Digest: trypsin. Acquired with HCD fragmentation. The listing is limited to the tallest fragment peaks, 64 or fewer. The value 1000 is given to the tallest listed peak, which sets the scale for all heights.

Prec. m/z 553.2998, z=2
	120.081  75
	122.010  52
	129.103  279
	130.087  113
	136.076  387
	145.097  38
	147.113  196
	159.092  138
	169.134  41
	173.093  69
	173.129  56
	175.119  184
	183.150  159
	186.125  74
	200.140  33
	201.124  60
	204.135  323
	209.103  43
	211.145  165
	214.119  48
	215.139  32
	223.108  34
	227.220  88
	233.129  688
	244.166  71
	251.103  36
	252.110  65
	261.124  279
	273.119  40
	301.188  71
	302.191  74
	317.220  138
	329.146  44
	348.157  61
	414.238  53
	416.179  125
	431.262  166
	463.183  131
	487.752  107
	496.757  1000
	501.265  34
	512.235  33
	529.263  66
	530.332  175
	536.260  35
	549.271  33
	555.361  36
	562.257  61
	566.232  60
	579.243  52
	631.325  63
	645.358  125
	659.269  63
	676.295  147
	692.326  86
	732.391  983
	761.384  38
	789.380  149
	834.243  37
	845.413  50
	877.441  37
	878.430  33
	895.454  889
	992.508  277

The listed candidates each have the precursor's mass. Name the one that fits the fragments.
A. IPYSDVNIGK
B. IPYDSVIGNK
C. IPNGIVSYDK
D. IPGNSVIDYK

Final answer: A, IPYSDVNIGK. Looking at matched b and y ions, we get 12 for A, 8 for B, 6 for C and 5 for D.

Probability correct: 99%
Fragment annotation: 129.103 is y1-H2O; 130.087 is y1-NH3; 136.076 is imm. Y; 147.113 is y1; 183.150 is a2; 186.125 is y2-H2O; 204.135 is y2; 211.145 is b2; 214.119 is VN internal; 223.108 is YS-CO internal; 233.129 is PY-CO internal; 251.103 is YS internal; 261.124 is PY internal; 317.220 is y3; 329.146 is DVN internal; 348.157 is PYS internal; 414.238 is y4-NH3; 416.179 is SDVN internal; 431.262 is y4; 463.183 is PYSD internal; 487.752 is y9-H2O^2+; 496.757 is y9^2+; 530.332 is y5; 562.257 is PYSDV internal; 645.358 is y6; 676.295 is PYSDVN internal; 732.391 is y7; 761.384 is a7; 789.380 is b7; 877.441 is y8-H2O; 878.430 is y8-NH3; 895.454 is y8; 992.508 is y9